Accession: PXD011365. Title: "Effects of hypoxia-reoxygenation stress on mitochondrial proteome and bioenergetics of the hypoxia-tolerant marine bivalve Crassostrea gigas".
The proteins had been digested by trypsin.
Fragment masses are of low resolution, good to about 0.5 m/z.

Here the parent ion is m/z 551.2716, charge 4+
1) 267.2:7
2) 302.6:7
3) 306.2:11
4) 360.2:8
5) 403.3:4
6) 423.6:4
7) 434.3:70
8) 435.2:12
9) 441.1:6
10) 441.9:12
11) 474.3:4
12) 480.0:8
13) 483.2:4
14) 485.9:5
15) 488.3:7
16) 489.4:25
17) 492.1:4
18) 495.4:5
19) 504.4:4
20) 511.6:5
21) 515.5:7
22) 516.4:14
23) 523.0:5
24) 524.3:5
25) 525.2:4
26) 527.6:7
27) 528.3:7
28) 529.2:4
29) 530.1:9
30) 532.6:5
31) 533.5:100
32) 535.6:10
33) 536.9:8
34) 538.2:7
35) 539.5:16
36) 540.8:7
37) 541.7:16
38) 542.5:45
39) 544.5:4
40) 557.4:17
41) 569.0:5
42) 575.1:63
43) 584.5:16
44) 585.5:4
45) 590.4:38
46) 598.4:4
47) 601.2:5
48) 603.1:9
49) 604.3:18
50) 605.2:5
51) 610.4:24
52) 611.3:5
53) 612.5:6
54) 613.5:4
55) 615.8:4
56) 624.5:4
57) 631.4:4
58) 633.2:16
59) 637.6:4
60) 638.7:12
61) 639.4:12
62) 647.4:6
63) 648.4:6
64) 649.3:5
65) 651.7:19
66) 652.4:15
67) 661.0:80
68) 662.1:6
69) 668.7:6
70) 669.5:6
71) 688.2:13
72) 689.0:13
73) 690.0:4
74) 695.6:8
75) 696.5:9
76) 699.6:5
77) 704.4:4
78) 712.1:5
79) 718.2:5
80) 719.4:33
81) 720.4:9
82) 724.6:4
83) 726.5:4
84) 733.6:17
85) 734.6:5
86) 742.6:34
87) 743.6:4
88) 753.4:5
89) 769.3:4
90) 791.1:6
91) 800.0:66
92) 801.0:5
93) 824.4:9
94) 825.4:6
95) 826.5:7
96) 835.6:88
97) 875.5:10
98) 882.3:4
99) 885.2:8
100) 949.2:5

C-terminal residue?
Arginine, written R.

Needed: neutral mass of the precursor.
Subtract 1.00728 from the m/z and multiply the result by 4: 2201.057 Da.

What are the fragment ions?
y2: 306.2
y6(2+) or b6(2+): 360.2
y3: 434.3
y3 M+1: 435.2
y7(2+): 441.9
b4: 474.3
y4: 533.5
b9(2+): 536.9
b15(3+): 590.4
y5: 604.3
y5 M+1: 605.2
b10(2+): 610.4
b16(3+): 633.2
b11(2+): 661.0
y6: 719.4
y6 M+1: 720.4
b12-H2O(2+): 733.6
b12(2+): 742.6
b13(2+): 800.0
b14(2+): 835.6
b15(2+): 885.2

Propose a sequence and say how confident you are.
FRGIEDKEPFTYDAVQMR, 0.99